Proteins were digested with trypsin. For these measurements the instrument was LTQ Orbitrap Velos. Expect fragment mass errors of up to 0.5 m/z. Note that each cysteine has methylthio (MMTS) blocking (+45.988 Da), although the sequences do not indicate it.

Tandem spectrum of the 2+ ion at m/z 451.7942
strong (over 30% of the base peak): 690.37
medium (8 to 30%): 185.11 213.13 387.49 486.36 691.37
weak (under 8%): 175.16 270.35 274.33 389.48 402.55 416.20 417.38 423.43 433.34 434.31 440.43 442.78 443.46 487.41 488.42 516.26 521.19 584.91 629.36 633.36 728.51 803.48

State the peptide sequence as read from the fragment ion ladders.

For precursor m/z 451.7942 and charge 2+: neutral mass 901.574 Da.

Start at 19.018 (water plus a proton) and follow the y series from the C-terminus:
y1 175.16: +156.14 = R
y2 274.33: +99.17 = V
y3 387.49: +113.16 = L/I
y4 486.36: +98.87 = V
y5 633.36: +147.00 = F
y6 690.37: +57.01 = G
y7 803.48: +113.11 = L/I
From the last y ion up to MH+: 99.10 = V

b ions: N-terminus first, starting mass one proton (1.007):
b2 213.13: +212.12 = a gap that may be D + P, or L/I + V (this step gives no order)
b4 417.38: +204.25 = a gap that may be F + G, or G + M(+15.99) (this step gives no order)
b5 516.26: +98.88 = V
b6 629.36: +113.10 = L/I
b7 728.51: +99.15 = V
Gap between the last b ion and the whole peptide (MH+, less water): 156.06 = R

The matched sequence, VLGFVLVR, has a theoretical mass of 901.575 Da. The mass differences alone cannot distinguish L from I.

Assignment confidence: very high
Explained peaks:
mz,ion
175.16,y1
185.11,a2
213.13,b2
274.33,y2
387.49,y3
402.55,y7(2+)
417.38,b4
442.78,parent-18(2+)
486.36,y4
487.41,y4 iso1
516.26,b5
629.36,b6
633.36,y5
690.37,y6
691.37,y6 iso1
728.51,b7
803.48,y7